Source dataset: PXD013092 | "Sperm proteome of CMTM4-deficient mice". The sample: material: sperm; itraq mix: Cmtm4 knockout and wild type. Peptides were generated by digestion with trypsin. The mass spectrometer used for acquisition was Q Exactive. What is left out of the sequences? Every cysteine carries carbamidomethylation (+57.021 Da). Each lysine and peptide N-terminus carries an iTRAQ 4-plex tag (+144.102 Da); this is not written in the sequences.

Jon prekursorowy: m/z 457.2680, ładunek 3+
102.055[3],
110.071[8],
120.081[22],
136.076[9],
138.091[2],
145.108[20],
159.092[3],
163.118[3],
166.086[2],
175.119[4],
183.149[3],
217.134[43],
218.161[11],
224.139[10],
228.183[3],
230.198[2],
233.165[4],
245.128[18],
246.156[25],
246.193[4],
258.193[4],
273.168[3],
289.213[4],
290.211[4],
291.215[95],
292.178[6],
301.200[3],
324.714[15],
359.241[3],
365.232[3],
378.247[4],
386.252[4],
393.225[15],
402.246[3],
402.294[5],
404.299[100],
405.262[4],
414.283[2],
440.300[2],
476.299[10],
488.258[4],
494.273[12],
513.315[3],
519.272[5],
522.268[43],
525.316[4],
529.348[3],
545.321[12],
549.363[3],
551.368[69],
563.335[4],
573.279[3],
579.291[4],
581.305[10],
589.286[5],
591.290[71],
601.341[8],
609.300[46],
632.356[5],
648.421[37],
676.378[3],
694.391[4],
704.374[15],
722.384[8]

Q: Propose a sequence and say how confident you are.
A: {"TFESLPFLK": "almost certain"}

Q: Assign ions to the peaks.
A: 404.299 [y2+]; 291.215 [y1+]; 591.290 [b4-H2O+]; 551.368 [y3+]; 609.300 [b4+]; 217.134 [int(PF-CO)]; 522.268 [b3+]; 648.421 [y4+]; 246.156 [b1+]; 120.081 [immonium F]; 145.108 [intact tag]; 245.128 [int(PF)]; 324.714 [y4++]; 704.374 [b5-H2O+]; 393.225 [b2+]; 494.273 [a3+]; 218.161 [a1+]; 581.305 [a4+]; 722.384 [b5+]; 694.391 [a5+]; 102.055 [immonium E]; 365.232 [a2+]

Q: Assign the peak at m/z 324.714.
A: m/z 324.714 is y4++: the last 4 residues (PFLK), charge 2+.

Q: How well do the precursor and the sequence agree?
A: A theoretical m/z of 457.2705 puts the error at -5.5 ppm.